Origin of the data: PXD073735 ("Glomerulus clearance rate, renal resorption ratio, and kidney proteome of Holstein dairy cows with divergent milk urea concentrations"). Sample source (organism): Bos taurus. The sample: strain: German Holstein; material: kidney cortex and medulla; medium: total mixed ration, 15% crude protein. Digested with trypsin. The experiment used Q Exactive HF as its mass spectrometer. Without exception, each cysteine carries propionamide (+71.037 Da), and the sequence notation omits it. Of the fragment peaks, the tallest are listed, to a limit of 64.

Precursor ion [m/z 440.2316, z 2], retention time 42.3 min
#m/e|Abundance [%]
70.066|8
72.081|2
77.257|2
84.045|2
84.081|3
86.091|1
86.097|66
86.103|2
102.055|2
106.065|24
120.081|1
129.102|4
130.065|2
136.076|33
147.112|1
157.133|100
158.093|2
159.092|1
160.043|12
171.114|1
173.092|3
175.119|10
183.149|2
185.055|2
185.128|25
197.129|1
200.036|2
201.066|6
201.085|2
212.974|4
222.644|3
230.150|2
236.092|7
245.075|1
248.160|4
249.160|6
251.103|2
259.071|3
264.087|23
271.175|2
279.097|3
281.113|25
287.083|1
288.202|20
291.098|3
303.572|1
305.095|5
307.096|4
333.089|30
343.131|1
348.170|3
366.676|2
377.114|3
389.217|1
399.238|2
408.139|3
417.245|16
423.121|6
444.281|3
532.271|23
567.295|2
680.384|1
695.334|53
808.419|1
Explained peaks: {"175.119": "y1 +R", "288.202": "y2 +I", "417.245": "y3 +E", "532.271": "y4 +D", "695.334": "y5 +Y", "348.170": "y5++", "808.419": "y6 +L", "185.128": "b2 +AL", "158.093": "y1-NH3", "271.175": "y2-NH3", "399.238": "y3-H2O", "157.133": "a2", "245.075": "internal DE", "251.103": "internal YD-CO", "279.097": "internal YD", "408.139": "internal YDE", "84.045": "imm. E-H2O", "86.097": "imm. L/I", "102.055": "imm. E", "136.076": "imm. Y"}
Suggested sequence: ALYDEIR (prob. 0.99)
Formula: C39H62N10O13; Theoretical neutral mass: 878.4498 Da; Matched intensity: 62%; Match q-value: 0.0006; Protein match: Deoxyribose-phosphate aldolase (DERA, Q3T0V9); Residues: 170-176; Protein's organism: Bos taurus; Stretches of unproven order: none